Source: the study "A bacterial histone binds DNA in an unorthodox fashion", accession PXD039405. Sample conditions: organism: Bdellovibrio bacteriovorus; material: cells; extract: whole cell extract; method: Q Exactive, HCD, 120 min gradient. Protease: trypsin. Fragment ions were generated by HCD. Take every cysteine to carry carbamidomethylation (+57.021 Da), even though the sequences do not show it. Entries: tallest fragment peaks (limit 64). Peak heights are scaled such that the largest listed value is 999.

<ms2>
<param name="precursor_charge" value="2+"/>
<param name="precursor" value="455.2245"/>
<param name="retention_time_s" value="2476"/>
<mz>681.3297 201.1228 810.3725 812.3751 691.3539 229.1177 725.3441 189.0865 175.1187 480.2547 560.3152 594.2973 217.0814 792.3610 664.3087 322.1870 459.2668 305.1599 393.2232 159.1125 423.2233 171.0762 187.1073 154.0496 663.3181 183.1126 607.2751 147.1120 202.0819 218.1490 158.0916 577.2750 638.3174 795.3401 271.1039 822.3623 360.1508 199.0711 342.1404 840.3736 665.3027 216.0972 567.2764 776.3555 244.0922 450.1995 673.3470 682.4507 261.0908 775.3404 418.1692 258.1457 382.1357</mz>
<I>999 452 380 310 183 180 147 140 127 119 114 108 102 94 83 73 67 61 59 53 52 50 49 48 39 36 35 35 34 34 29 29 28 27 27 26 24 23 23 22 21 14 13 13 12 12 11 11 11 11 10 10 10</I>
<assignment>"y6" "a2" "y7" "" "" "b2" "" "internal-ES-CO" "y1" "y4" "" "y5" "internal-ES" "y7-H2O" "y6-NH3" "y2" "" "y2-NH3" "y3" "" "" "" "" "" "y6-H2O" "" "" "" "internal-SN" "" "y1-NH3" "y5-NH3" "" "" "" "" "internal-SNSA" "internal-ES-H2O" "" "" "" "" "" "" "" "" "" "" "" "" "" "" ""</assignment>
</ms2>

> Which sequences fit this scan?
VESNSAFR
Estimated confidence: confident, 99%
Next best: -

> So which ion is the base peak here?
The m/z 681.3297 peak is y6, meaning the last 6 residues (SNSAFR), charge 1+.

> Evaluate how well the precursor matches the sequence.
The calculated m/z is 455.2249, so the error is -0.8 ppm.

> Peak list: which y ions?
y1, y2, y3, y4, y5, y6 and y7.